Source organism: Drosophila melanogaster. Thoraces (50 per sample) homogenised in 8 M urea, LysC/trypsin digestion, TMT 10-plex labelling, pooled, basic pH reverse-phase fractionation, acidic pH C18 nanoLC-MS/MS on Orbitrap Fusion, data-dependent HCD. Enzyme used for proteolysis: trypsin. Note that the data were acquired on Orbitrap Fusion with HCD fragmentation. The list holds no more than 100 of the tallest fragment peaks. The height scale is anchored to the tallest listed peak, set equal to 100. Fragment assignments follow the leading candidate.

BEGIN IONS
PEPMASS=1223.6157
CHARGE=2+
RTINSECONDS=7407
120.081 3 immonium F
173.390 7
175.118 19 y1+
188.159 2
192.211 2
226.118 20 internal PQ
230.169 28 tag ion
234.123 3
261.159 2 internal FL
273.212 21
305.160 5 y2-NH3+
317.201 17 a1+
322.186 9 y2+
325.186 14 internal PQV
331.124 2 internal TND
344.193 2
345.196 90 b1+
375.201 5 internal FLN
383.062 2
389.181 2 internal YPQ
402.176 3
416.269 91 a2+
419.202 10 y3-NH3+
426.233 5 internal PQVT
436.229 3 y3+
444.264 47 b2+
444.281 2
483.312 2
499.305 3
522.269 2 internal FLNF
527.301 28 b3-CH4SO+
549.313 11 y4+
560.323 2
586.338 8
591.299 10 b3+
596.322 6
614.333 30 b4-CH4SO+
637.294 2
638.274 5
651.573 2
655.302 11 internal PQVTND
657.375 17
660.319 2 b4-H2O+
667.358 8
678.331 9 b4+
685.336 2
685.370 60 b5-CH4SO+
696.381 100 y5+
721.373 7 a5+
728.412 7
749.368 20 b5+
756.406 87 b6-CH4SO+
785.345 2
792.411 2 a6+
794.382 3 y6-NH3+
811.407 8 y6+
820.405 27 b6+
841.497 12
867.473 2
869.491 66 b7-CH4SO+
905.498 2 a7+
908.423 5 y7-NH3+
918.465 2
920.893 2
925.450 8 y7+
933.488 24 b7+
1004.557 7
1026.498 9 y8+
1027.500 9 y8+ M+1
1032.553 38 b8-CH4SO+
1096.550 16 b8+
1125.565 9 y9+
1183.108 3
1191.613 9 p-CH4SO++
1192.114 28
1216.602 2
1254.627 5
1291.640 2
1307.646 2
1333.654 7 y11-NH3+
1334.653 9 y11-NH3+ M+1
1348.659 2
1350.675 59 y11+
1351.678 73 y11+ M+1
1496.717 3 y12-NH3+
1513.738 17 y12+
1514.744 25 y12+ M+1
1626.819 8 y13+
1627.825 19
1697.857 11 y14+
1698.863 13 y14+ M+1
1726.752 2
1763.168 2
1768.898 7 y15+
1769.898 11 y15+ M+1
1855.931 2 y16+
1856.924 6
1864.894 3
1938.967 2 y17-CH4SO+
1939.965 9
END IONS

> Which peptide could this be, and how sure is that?
1. [+229.1629]-DVM[+15.9949]SAALYPQVTNDFLNFR, 99%